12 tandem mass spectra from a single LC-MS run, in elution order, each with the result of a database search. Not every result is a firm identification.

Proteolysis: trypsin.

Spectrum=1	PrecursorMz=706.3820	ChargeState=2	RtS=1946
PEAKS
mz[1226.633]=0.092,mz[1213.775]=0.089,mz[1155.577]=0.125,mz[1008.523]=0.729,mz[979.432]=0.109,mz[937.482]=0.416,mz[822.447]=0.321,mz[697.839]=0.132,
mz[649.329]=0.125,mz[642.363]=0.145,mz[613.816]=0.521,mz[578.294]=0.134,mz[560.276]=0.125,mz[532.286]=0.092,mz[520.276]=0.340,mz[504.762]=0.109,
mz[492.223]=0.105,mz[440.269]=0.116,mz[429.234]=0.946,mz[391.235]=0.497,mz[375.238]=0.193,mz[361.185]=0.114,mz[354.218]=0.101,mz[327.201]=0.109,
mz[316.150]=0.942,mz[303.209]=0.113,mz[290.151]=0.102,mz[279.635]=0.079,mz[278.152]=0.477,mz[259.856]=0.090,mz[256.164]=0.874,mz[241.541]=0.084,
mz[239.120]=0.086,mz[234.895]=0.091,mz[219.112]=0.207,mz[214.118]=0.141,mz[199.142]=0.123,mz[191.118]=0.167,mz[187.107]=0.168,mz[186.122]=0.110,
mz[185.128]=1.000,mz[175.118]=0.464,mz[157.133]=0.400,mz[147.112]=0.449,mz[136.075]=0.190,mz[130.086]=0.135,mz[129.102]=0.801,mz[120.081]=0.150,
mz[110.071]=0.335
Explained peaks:
y1+ +R: 175.118
y2+ +K: 303.209
y3+ +H: 440.269
y6++ +PAV: 354.218
y7+ +D: 822.447
y8+ +D: 937.482
y9+ +A: 1008.523
y9++: 504.762
y10+ +F: 1155.577
y10++: 578.294
y11+ +A: 1226.633
y11++: 613.816
y12++ +A: 649.329
b2+ +LA: 185.128
b3+ +A: 256.164
a2+: 157.133
int. AF-CO: 191.118
int. AF: 219.112
int. AAF: 290.151
int. AAFA: 361.185
H immonium: 110.071
F immonium: 120.081
Rank 1: LAAFADDPAVHKR with an M+1 precursor (99%)
Explained intensity: 50%

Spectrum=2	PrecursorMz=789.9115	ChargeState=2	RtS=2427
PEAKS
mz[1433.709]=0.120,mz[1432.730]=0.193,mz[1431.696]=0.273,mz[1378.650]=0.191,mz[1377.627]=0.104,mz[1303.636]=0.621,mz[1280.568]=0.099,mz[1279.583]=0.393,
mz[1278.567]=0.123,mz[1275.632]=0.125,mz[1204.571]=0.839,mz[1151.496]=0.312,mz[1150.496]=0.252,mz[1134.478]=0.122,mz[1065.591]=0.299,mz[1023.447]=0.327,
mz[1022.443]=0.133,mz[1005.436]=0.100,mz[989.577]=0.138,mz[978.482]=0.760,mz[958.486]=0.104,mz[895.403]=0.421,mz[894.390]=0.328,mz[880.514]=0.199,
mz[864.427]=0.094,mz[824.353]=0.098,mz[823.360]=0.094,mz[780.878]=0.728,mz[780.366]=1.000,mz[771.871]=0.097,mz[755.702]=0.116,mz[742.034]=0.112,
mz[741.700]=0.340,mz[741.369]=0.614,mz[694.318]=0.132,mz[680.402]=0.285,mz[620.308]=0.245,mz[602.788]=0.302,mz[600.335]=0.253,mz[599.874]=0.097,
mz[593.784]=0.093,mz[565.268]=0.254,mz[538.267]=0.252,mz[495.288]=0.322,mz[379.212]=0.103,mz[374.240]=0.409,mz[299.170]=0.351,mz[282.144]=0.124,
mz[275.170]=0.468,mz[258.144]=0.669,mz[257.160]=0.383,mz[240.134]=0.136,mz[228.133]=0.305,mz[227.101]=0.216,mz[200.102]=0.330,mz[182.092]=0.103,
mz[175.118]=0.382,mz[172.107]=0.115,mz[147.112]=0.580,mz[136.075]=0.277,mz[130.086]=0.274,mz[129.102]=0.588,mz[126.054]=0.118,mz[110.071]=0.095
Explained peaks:
y1+ +K: 147.112
y2+ +Q: 275.170
y3+ +V: 374.240
y5+ +PE: 600.335
y8+ +PFN: 958.486
b6+: 620.308
b8+ +PF: 864.427
b9+ +N: 978.482
b10++ +P: 538.267
b11+ +E: 1204.571
b11++: 602.788
b12+ +V: 1303.636
b13+ +Q: 1431.696
y1-H2O+: 129.102
y1-NH3+: 130.086
y2-H2O+: 257.160
y2-NH3+: 258.144
b11-H2O++: 593.784
Y immonium: 136.075
Rank 1: YGATARPFNPEVQK with an M+1 precursor (99%)
Explained intensity: 41%

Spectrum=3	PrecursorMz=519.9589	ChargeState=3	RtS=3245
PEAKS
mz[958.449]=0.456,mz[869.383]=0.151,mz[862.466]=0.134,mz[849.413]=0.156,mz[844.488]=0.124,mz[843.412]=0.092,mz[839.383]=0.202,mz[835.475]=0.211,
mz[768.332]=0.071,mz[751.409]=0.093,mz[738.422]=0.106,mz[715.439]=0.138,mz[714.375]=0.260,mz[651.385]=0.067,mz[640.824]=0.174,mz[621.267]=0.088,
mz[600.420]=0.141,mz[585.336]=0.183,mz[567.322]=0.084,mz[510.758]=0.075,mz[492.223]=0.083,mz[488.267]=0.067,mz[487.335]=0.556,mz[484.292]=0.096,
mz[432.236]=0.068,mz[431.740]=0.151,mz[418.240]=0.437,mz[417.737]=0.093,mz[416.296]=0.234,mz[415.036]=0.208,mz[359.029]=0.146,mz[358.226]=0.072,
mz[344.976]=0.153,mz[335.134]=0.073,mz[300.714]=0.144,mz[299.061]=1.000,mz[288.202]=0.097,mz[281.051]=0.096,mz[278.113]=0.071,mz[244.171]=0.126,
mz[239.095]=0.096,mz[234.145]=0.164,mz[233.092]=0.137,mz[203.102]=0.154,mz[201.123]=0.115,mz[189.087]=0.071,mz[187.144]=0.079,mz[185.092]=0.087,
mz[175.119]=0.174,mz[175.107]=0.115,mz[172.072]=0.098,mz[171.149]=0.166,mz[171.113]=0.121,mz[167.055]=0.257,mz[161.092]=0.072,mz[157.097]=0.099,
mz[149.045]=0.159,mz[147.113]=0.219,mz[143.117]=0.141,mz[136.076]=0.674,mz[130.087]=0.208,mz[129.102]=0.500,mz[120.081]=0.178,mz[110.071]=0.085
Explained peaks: no ion series assigned
Rank 1: no reliable match

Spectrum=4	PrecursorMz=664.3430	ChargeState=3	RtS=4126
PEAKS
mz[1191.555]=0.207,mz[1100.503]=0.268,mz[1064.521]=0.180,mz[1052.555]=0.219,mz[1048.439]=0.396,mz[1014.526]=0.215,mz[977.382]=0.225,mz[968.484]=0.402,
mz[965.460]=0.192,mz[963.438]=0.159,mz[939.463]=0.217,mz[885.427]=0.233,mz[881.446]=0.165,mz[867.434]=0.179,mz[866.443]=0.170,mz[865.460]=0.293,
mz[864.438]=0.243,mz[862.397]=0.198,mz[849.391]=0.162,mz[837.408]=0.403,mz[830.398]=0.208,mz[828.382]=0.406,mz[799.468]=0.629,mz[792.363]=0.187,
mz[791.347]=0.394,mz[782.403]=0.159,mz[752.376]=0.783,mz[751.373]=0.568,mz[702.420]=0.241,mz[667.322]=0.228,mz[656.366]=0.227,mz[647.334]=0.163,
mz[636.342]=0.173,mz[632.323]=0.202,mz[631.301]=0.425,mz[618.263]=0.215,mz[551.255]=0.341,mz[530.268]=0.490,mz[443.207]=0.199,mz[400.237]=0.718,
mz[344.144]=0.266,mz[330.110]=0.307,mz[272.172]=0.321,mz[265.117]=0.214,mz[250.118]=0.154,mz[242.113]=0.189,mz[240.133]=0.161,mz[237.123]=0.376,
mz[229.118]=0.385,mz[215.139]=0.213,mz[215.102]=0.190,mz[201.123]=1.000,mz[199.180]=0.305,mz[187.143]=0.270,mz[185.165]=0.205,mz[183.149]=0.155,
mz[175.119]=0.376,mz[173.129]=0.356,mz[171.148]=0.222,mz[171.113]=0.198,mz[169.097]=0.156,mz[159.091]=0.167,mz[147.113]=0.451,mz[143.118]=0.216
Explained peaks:
y1+ +K: 147.113
y6+: 702.420
y7+ +P: 799.468
y7++: 400.237
y16++: 881.446
b2+ +DI: 229.118
b6+: 656.366
b11+: 1191.555
a2+: 201.123
Rank 1: DIAKEVFGTDDPAEVQKK with an M+1 precursor (65%)

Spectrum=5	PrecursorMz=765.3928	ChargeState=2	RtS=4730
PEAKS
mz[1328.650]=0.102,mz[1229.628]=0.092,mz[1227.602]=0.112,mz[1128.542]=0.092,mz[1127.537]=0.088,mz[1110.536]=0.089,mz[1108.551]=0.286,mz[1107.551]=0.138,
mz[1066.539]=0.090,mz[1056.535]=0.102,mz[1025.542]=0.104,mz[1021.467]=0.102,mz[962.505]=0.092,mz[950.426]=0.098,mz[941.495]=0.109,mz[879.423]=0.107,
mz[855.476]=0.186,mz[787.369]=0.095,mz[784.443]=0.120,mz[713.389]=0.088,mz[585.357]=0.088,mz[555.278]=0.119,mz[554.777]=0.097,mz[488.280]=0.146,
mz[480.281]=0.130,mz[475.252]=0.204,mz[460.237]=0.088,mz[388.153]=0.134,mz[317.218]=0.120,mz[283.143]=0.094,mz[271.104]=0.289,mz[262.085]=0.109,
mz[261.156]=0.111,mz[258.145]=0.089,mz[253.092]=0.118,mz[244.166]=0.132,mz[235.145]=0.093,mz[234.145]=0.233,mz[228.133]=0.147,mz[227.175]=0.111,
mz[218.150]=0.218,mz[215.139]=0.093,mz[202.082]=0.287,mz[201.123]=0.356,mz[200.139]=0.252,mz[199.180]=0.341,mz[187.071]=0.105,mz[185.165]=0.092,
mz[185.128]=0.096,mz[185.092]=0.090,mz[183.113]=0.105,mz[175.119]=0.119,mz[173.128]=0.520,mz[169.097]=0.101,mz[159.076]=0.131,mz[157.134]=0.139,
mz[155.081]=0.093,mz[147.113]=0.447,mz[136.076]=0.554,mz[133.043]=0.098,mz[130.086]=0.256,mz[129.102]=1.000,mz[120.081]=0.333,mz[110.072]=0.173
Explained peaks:
y1+ +K: 147.113
y2+ +A: 218.150
y3+ +V: 317.218
y4+ +Y: 480.281
y9+: 1056.535
y11+ +GN: 1227.602
y12+ +T: 1328.650
b2+ +SL: 201.123
b9+: 950.426
y1-H2O+: 129.102
y1-NH3+: 130.086
y2-H2O+: 200.139
b2-H2O+: 183.113
a2+: 173.128
F immonium: 120.081
Y immonium: 136.076
Rank 1: SLTGNDSFQVYVAK with an M+1 precursor (99%)
Explained intensity: 43%

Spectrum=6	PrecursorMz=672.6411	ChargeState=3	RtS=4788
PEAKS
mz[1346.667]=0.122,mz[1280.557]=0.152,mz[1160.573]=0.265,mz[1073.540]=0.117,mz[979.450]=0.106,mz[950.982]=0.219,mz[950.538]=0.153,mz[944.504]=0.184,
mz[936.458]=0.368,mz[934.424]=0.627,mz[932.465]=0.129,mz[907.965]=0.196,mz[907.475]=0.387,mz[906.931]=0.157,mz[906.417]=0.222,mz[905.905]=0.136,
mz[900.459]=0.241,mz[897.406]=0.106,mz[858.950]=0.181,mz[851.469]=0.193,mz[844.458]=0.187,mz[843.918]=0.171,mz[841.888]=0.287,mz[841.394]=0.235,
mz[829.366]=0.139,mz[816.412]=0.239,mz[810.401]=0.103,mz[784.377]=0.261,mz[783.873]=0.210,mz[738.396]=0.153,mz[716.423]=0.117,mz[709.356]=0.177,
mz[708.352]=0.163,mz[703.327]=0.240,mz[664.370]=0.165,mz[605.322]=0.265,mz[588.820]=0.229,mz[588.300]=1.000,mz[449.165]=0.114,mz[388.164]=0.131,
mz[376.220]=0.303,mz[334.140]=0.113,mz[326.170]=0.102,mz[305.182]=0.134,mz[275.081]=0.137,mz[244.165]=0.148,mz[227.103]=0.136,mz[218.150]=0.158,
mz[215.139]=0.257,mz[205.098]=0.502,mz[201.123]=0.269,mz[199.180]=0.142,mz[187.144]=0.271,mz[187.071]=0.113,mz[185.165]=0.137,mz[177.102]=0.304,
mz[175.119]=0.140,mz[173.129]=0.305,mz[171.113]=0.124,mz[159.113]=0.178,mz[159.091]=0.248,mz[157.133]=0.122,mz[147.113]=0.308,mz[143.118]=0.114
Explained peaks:
y1+ +K: 147.113
y2+ +A: 218.150
y3+ +S: 305.182
y4+ +A: 376.220
y6+ +PD: 588.300
y7+ +D: 703.327
y8+ +L: 816.412
y9+ +K: 944.504
y10+ +E: 1073.540
y11+ +S: 1160.573
y12+ +W: 1346.667
y14++ +GY: 783.873
y15++ +D: 841.394
y16++ +E: 905.905
y17++ +G: 934.424
b2+ +FG: 205.098
b3+ +E: 334.140
b4+ +D: 449.165
y2-NH3+: 201.123
y16-NH3++: 897.406
a2+: 177.102
int. GE: 187.071
int. LDP: 326.170
W immonium: 159.091
y14++ 13C: 784.377
y15++ 13C: 841.888
Rank 1: FGEDGYWSEKLDPDASAK with an M+1 precursor (99%)
Explained intensity: 49%

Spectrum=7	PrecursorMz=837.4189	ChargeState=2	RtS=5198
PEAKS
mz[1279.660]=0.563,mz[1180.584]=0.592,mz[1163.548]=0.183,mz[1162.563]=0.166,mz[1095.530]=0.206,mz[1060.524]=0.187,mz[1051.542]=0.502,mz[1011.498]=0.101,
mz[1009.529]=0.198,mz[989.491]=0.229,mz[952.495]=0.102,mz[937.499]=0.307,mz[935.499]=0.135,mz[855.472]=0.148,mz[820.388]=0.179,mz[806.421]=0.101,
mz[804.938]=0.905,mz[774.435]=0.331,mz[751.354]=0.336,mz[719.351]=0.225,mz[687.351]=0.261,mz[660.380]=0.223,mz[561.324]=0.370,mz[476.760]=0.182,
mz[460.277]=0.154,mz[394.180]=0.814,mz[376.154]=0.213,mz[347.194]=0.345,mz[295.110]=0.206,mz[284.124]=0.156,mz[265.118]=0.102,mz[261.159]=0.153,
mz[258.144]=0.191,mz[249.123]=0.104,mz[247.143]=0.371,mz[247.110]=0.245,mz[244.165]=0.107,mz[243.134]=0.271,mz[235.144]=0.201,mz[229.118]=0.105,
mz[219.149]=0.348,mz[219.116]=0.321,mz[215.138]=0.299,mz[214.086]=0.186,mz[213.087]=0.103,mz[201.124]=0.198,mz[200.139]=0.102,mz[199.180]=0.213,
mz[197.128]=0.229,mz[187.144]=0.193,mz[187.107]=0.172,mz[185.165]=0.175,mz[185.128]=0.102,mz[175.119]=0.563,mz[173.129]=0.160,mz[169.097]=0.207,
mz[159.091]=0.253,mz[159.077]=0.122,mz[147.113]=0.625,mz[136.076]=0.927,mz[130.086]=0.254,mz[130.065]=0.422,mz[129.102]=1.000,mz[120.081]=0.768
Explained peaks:
y1+ +K: 147.113
y3+ +AE: 347.194
y4+ +L: 460.277
y5+ +T: 561.324
y7+ +NV: 774.435
y8+ +Y: 937.499
y9+ +N: 1051.542
y10+ +E: 1180.584
y11+ +V: 1279.660
b2+ +VF: 247.143
b3+ +M(ox): 394.180
y1-H2O+: 129.102
y1-NH3+: 130.086
y2-H2O+: 258.144
y10-H2O+: 1162.563
y10-NH3+: 1163.548
a2+: 219.149
int. VT-CO: 173.129
int. LA: 185.128
int. TL-CO: 187.144
int. TL-H2O: 197.128
int. VT: 201.124
int. TL: 215.138
int. M(ox)V-CO: 219.116
int. VE: 229.118
int. M(ox)V: 247.110
int. FM(ox): 295.110
int. M(ox)VE: 376.154
F immonium: 120.081
Y immonium: 136.076
Rank 1: VFM(ox)VENYNVTLAEK with an M+1 precursor (99%)
Explained intensity: 60%

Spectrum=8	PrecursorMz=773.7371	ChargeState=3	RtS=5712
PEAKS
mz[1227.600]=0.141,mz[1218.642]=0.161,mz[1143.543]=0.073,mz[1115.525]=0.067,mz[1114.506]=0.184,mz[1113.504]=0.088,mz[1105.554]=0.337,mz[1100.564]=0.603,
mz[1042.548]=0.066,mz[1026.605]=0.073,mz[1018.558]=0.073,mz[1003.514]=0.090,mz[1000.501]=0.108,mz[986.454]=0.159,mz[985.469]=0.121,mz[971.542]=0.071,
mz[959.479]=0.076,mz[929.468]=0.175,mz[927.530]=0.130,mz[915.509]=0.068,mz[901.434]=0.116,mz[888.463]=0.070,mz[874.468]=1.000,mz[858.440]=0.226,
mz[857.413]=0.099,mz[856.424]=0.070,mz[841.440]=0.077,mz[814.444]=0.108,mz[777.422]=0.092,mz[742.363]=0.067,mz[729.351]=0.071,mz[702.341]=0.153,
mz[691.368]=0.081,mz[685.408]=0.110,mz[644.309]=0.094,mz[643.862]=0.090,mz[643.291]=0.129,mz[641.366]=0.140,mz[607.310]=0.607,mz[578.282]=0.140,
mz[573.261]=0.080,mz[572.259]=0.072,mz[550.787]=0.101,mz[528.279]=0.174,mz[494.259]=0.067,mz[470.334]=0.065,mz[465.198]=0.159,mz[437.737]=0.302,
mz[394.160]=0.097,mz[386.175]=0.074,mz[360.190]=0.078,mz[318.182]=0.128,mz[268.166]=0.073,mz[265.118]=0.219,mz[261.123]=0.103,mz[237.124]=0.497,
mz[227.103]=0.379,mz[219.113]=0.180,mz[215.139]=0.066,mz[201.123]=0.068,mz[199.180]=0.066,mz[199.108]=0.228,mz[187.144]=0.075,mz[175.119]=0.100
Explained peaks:
y5+: 607.310
y7+ +GI: 777.422
y8+ +P: 874.468
y8++: 437.737
y9+ +E: 1003.514
y10+ +P: 1100.564
y10++: 550.787
b2+ +TY: 265.118
b3+ +E: 394.160
b4+ +A: 465.198
b5+ +I: 578.282
b6+ +I: 691.368
b10+: 1105.554
b11+ +I: 1218.642
a2+: 237.124
int. PE-CO: 199.108
int. PE: 227.103
int. PGI: 268.166
int. PEPGI: 494.259
Rank 1: TYEAIIKGDNIPEPGIPESFK with an M+1 precursor (90%)
Explained intensity: 53%

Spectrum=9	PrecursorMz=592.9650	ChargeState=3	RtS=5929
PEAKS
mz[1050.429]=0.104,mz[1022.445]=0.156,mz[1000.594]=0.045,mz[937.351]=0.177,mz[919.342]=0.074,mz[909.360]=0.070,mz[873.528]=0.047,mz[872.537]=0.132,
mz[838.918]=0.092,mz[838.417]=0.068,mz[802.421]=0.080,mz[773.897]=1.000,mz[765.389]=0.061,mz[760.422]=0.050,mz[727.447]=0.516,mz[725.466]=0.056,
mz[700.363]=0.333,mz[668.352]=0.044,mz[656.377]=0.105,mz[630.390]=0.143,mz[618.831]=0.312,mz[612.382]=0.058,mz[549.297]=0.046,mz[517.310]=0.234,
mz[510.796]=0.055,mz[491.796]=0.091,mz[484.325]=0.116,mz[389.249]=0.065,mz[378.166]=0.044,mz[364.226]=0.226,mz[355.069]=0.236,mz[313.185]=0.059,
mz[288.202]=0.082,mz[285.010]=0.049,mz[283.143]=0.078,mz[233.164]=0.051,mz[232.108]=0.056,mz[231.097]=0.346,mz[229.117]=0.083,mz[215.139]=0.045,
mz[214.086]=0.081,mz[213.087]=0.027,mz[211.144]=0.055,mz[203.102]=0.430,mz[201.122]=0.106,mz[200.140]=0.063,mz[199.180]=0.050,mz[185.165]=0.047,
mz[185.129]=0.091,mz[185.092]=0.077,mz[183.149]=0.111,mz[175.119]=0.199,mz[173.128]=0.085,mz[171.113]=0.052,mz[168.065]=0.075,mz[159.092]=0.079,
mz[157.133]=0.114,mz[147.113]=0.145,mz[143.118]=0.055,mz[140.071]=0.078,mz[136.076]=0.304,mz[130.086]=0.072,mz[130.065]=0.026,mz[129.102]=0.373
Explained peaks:
y1+ +R: 175.119
y2+ +L: 288.202
y3+ +T: 389.249
y4+ +Q: 517.310
y5+ +L: 630.390
y6+ +P: 727.447
y6++: 364.226
y11++: 618.831
y12++ +Y: 700.363
y13++ +F: 773.897
y14++ +E: 838.417
b2+ +TE: 231.097
b3+ +F: 378.166
b8+: 937.351
b9+ +I: 1050.429
y5-H2O+: 612.382
y13-NH3++: 765.389
b2-H2O+: 213.087
b8-H2O+: 919.342
a2+: 203.102
a8+: 909.360
a9+: 1022.445
int. IP-CO: 183.149
int. IP: 211.144
int. TI: 215.139
Y immonium: 136.076
y14++ 13C: 838.918
Rank 1: TEFYSEGTIPLQTLR + a sodium ion in place of a proton (+21.982 Da) (site open) (90%)

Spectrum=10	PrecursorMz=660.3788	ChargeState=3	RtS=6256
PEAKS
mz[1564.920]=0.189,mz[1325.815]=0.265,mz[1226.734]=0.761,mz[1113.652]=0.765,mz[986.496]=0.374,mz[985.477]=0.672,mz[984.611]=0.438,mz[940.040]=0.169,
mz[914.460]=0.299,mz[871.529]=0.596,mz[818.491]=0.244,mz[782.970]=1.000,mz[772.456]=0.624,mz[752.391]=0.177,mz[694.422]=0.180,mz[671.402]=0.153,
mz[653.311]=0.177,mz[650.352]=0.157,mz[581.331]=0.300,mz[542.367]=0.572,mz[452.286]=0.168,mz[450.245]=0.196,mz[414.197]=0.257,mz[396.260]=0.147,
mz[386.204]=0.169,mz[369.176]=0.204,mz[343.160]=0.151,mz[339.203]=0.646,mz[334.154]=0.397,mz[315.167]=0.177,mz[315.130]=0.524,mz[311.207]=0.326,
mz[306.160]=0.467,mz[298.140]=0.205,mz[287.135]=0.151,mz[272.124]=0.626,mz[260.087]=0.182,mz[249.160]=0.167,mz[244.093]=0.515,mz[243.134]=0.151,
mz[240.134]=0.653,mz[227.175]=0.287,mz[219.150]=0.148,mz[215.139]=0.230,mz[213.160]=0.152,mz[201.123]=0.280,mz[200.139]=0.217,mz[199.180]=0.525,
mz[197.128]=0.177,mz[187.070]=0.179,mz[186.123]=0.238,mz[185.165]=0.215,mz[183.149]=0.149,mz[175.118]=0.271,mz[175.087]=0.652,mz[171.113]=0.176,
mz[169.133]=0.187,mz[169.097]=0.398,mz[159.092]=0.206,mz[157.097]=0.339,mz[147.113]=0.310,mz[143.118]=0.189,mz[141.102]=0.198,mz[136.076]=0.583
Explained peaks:
y1+ +K: 147.113
y5+: 542.367
y6+ +E: 671.402
y7+ +T: 772.456
y8+ +V: 871.529
y9+ +L: 984.611
y10+ +E: 1113.652
y11+ +I: 1226.734
y12+ +V: 1325.815
y15+ +PAA: 1564.920
y15++: 782.970
y16++ +A: 818.491
y19++ +GDA: 940.040
b2+ +VG: 157.097
b3+ +D: 272.124
b4+ +A: 343.160
b5+ +A: 414.197
b9+: 752.391
a4+: 315.167
a5+: 386.204
int. AAP: 240.134
int. GDA: 244.093
int. GDAA: 315.130
int. PAAV: 339.203
int. PVAK: 396.260
int. PAAVI: 452.286
int. PAAVIE: 581.331
Rank 1: VGDAAPAAVIELVTEPVAKK with an M+1 precursor (99%)
Explained intensity: 52%

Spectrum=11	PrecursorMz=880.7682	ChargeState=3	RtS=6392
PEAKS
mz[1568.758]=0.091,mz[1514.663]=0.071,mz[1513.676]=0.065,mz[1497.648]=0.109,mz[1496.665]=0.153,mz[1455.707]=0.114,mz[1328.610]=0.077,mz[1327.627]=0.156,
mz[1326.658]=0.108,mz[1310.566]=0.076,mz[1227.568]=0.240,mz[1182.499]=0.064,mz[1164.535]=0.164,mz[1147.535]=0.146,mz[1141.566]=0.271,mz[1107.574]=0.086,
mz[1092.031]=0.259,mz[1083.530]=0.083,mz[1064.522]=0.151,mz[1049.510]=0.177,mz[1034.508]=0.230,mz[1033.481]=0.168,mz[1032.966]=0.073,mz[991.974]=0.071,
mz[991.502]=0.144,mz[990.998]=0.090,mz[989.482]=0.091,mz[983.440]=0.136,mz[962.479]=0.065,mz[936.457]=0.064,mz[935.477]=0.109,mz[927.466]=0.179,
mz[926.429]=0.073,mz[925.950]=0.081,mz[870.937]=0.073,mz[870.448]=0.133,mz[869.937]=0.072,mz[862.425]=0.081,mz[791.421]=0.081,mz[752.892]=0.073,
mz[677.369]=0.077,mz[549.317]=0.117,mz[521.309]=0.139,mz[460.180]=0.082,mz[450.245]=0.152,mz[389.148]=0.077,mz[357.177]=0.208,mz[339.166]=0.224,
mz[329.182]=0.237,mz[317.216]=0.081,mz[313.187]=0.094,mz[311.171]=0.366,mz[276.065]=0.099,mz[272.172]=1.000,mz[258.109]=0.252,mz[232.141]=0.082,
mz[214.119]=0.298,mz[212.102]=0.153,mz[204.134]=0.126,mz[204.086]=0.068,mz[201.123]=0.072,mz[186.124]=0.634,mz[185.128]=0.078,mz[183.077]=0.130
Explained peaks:
y2+ +GK: 204.134
y3+ +L: 317.216
y5+ +GF: 521.309
y8+ +AYD: 870.448
y9+ +G: 927.466
y10+ +H: 1064.522
y11+ +Y: 1227.568
y12+ +V: 1326.658
y13+ +E: 1455.707
y14+ +L: 1568.758
y16++ +GL: 869.937
y18++ +GQ: 962.479
y19++ +G: 990.998
y20++ +S: 1034.508
y21++ +D: 1092.031
y22++ +V: 1141.566
b3+ +EAG: 258.109
b4+ +V: 357.177
y2-H2O+: 186.124
y21-NH3++: 1083.530
b2-H2O+: 183.077
b4-H2O+: 339.166
a4+: 329.182
y19++ 13C: 991.502
Rank 1: EAGVVDSGGQGLLEVYHGAYDGFLGK with an M+2 precursor (99%)
Explained intensity: 44%

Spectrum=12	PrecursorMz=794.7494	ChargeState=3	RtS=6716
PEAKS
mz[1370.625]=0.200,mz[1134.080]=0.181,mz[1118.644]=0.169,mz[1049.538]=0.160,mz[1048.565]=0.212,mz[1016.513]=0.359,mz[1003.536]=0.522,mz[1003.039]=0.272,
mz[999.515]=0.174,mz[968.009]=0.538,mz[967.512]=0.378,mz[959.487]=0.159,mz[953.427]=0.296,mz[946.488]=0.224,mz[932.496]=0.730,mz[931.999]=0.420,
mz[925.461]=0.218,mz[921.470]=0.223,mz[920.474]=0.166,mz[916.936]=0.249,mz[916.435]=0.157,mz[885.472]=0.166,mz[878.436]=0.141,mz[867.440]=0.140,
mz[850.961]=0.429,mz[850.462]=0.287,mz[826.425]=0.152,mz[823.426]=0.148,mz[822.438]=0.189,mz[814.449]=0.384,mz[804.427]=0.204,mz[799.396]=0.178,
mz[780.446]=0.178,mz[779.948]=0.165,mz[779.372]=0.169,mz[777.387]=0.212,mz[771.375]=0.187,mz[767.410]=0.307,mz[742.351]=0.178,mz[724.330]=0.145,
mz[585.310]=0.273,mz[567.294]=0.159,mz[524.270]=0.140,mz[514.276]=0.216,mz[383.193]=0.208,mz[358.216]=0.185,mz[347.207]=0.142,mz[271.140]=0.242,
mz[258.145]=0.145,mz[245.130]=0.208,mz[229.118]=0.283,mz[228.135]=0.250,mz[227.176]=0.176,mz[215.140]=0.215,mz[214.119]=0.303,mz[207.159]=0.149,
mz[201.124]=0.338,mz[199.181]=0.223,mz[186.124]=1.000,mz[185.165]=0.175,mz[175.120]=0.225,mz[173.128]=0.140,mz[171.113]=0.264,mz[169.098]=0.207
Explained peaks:
y4+: 585.310
y6+ +AD: 771.375
y11+: 1370.625
y12++ +I: 742.351
y4-H2O+: 567.294
b5-NH3+: 524.270
b7-H2O+: 767.410
Rank 1: QADIIMILINDELQADM(ox)YKK with an M+1 precursor (45%)